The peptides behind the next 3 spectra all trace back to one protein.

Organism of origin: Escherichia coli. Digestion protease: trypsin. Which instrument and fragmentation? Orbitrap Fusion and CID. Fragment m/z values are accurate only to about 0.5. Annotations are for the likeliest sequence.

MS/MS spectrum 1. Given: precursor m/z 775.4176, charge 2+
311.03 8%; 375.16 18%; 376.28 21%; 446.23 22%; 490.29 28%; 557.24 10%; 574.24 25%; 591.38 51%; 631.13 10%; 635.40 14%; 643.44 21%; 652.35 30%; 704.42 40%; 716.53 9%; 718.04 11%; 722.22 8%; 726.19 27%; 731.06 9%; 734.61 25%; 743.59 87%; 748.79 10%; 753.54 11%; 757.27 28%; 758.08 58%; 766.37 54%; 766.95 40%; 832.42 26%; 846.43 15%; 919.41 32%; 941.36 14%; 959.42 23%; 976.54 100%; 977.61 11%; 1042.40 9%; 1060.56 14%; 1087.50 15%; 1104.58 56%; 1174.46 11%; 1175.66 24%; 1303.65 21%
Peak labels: 376.28 = y1 +K[+229.1629], 490.29 = y2 +N, 591.38 = y3 +T, 704.42 = y4 +L, 832.42 = y5 +Q, 919.41 = y6 +S, 976.54 = y7 +G, 1104.58 = y8 +Q, 1175.66 = y9 +A, 1303.65 = y10 +Q, 652.35 = y10²⁺, 726.19 = y11²⁺ +M[+15.9949], 375.16 = b3 +VM[+15.9949]Q, 446.23 = b4 +A, 574.24 = b5 +Q, 631.13 = b6 +G, 846.43 = b8 +SQ, 959.42 = b9 +L, 1060.56 = b10 +T, 1174.46 = b11 +N, 1087.50 = y8-NH3, 643.44 = y10-H2O²⁺, 557.24 = b5-NH3, 941.36 = b9-H2O, 1042.40 = b10-H2O, 766.37 = p-H2O²⁺, 977.61 = y7 M+1
Matches:
1) VM[+15.9949]QAQGSQLTNK[+229.1629] | 0.99

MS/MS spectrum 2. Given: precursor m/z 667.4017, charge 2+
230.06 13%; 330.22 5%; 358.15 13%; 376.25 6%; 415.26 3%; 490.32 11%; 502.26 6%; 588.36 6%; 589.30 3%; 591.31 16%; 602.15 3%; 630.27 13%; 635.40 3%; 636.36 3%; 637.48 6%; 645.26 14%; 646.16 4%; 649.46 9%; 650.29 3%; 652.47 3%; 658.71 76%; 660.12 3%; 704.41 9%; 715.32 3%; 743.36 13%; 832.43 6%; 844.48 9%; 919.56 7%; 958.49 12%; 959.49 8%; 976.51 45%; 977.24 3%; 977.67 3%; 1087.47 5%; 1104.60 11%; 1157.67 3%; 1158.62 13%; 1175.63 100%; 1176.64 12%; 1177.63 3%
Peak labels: 376.25 = y1 +K[+229.1629], 490.32 = y2 +N, 591.31 = y3 +T, 704.41 = y4 +L, 832.43 = y5 +Q, 919.56 = y6 +S, 976.51 = y7 +G, 358.15 = b1 +[+229.1629]-Q, 415.26 = b2 +G, 502.26 = b3 +S, 630.27 = b4 +Q, 743.36 = b5 +L, 844.48 = b6 +T, 958.49 = b7 +N, 330.22 = a1, 715.32 = a5, 658.71 = p-H2O²⁺
Matches:
1) [+229.1629]-QGSQLTNK[+229.1629] | 0.99

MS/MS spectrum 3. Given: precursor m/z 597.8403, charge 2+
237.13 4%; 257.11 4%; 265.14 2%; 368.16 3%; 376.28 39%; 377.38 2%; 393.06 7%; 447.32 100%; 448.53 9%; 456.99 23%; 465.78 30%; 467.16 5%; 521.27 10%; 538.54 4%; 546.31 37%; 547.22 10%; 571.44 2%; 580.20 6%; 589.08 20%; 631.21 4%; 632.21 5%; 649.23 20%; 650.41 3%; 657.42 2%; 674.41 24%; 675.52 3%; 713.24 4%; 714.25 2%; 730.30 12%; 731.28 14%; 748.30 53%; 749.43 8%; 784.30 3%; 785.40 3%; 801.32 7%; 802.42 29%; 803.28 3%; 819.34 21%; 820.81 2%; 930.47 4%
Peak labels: 376.28 = y1 +K[+229.1629], 447.32 = y2 +A, 546.31 = y3 +V, 674.41 = y4 +Q, 802.42 = y5 +Q, 930.47 = y6 +Q, 465.78 = y6²⁺, 265.14 = b2 +TY, 393.06 = b3 +Q, 521.27 = b4 +Q, 649.23 = b5 +Q, 748.30 = b6 +V, 819.34 = b7 +A, 657.42 = y4-NH3, 785.40 = y5-NH3, 631.21 = b5-H2O, 632.21 = b5-NH3, 730.30 = b6-H2O, 731.28 = b6-NH3, 801.32 = b7-H2O, 237.13 = a2, 589.08 = p-H2O²⁺, 377.38 = y1 M+1, 547.22 = y3 M+1, 650.41 = b5 M+1, 675.52 = y4 M+1, 749.43 = b6 M+1, 803.28 = y5 M+1
Matches:
1) TYQQQVAK[+229.1629] | 0.99

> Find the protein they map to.
Serine hydroxymethyltransferase (glyA, Q8XA55).

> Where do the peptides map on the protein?
VMQAQGSQLTNK (43-54), QGSQLTNK (47-54), TYQQQVAK (286-293).

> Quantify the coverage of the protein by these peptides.
Coverage = 20/417 residues = 5%.